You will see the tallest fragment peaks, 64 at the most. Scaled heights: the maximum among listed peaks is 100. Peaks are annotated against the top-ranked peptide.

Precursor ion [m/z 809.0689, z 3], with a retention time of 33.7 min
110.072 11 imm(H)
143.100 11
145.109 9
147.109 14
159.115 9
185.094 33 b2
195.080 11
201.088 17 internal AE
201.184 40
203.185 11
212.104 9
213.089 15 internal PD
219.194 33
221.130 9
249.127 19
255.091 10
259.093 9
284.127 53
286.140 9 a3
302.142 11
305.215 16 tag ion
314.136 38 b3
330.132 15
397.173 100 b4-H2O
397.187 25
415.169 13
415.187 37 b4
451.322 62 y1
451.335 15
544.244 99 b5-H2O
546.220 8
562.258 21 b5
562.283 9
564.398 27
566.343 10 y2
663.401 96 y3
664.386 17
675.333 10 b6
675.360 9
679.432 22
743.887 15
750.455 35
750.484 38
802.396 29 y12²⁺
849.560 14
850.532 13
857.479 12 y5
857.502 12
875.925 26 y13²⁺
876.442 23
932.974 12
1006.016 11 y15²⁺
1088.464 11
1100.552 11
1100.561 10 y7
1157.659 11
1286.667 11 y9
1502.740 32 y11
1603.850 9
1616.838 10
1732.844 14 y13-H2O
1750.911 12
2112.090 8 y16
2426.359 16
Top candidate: [Acetyl]-AAETFLFTSESVNEGHPDK[iTRAQ8plex]
P(correct): 0.99
Close rivals: n/a
Elemental formula: C100[13C]7H161N26[15N]O37
Precursor mass error: +4.0 ppm
Matched intensity: 52%
Bonds covered: 13 of 18
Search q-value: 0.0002
From protein: S-adenosylmethionine synthase (Ahy_A01g000520, A0A445EKE3)
Location: 2-20
Observed mass: 2424.185 Da
Order not fixed by the main ion series: A1-A2, S9-E10, S11-V12, N13-E14, G15-H16

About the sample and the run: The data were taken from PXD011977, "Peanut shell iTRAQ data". Organism: Arachis hypogaea. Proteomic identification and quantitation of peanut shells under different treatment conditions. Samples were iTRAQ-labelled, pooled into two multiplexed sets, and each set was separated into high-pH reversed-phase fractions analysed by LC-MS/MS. Sample conditions: run type: fraction series; material: shell; extract: high-pH reversed-phase peptide fraction; itraq channels: mixed treatment conditions. Digestion was done with trypsin. The mass spectrometer was TripleTOF 5600.